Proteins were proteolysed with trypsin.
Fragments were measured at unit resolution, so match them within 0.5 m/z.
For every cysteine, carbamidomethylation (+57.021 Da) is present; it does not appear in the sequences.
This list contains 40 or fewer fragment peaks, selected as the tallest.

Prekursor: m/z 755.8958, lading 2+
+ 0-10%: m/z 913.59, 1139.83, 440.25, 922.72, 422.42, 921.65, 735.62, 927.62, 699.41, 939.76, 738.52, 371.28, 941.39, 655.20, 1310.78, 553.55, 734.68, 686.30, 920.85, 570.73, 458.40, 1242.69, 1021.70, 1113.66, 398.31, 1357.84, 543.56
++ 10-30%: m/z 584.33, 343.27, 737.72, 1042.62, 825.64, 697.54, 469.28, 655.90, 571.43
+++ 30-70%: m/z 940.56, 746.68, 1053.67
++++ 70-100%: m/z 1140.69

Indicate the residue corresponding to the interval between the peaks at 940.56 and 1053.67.
Spacing 113.11 -> leucine or isoleucine (L/I), residue mass 113.08.

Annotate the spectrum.
398.31 y3 +ENK[Label:13C(6)15N(2)], 469.28 y4 +A, 584.33 y5 +D, 697.54 y6 +I, 825.64 y7 +Q, 940.56 y8 +D, 1053.67 y9 +I, 1140.69 y10 +S, 1310.78 y12 +GI, 655.90 y12(2+), 699.41 y13(2+) +S, 371.28 b4, 458.40 b5 +S, 571.43 b6 +I, 927.62 b9 +DQI, 1042.62 b10 +D, 1113.66 b11 +A, 1242.69 b12 +E, 440.25 b5-18, 553.55 b6-18, 343.27 a4, 543.56 a6, 746.68 p-18(2+), 941.39 y8 13C

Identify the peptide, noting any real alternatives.
LSGISIDQIDAENK[Label:13C(6)15N(2)] (confidence 99%)

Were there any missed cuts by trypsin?
No missed cleavages.

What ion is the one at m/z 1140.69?
m/z 1140.69 = y10; the last 10 residues (SIDQIDAENK), charge 1+.